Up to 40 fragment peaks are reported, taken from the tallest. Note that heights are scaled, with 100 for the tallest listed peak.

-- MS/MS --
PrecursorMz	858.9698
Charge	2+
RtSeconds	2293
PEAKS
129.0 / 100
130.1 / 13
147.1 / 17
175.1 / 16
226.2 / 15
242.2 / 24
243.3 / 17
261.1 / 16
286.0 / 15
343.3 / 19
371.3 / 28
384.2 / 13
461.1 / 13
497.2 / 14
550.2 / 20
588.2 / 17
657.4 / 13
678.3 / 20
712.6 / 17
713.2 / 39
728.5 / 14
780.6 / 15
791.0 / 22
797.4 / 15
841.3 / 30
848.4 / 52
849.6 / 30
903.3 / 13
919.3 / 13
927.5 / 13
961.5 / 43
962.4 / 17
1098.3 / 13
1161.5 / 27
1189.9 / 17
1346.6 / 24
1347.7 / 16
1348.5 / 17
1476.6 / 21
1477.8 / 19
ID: LKEGQSIIGLQMGTNK
Confidence: 0.99
Modified residues: none | Chemical formula: C73H129N21O24S | Calculated mass: 1715.9240 Da | Error: +0.6 ppm | Cleavages seen: 9 of 15 | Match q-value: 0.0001 | Taxon: Xenopus laevis | Observed mass: 1715.925 Da | Stretches of unproven order: L1-K2, G4-Q5, S6-I7, G9-L10, M12-T14
Assigned peaks: y1 at 147.1, y2 at 261.1, y5 at 550.2, y6 at 678.3, y8 at 848.4, y9 at 961.5, y11 at 1161.5, y13 at 1346.6, b2 at 242.2, b3 at 371.3, y1-H2O at 129.0, a3 at 343.3, a7 at 728.5, parent-H2O++ at 849.6, y9 iso1 at 962.4, y13 iso1 at 1347.7

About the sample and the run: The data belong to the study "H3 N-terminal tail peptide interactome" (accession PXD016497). The analysed material came from Xenopus laevis. Protease for the digest: trypsin. The fragmentation method was HCD, and the measurements were made on Orbitrap Fusion. Low-resolution MS/MS; allow 0.5 m/z on fragment masses.